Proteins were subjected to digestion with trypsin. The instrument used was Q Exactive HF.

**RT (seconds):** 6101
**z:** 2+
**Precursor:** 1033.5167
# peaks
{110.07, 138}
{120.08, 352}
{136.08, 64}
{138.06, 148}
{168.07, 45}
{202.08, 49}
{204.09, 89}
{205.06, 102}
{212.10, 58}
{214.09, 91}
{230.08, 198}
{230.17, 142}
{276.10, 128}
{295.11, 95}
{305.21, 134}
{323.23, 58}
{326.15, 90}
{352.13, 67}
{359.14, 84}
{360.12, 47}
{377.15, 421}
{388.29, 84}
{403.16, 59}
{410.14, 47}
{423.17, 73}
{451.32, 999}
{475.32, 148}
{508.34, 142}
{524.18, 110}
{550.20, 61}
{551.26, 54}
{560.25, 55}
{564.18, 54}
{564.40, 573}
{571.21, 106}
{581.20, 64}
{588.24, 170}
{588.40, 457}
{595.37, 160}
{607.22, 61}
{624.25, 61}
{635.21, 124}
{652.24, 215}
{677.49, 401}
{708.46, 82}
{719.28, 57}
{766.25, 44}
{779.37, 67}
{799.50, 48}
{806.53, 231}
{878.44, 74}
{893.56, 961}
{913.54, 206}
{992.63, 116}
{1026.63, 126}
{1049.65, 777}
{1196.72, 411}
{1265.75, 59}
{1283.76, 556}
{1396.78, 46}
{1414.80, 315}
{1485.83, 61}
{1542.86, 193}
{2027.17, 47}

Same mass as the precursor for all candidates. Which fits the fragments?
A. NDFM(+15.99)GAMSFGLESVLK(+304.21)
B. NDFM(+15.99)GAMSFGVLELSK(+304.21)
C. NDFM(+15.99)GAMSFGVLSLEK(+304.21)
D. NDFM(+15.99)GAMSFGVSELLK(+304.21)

D, peptide NDFM(+15.99)GAMSFGVSELLK(+304.21).

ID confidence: 0.99
Ions assigned:
- y1, 451.32
- y5, 893.56
- y7, 1049.65
- y2, 564.40
- y9, 1283.76
- b3, 377.15
- y8, 1196.72
- y3, 677.49
- immonium F, 120.08
- y10, 1414.80
- y4, 806.53
- b6, 652.24
- b2, 230.08
- y12, 1542.86
- b6-CH4SO, 588.24
- whole tag, 305.21
- internal-M(+15.99)GA, 276.10
- b6-NH3, 635.21
- y6, 992.63
- b4, 524.18
- internal-M(+15.99)G, 205.06
- internal-FM(+15.99), 295.11
- b3-H2O, 359.14
- internal-FM(+15.99)GA, 423.17
- internal-FM(+15.99)G, 352.13
- b5, 581.20
- y11, 1485.83
- a6, 624.25
- y9-H2O, 1265.75
- b7-CH4SO, 719.28
- b5-NH3, 564.18
- a2, 202.08
- b3-NH3, 360.12
- internal-DFM(+15.99), 410.14
- y10-H2O, 1396.78
- b7-NH3, 766.25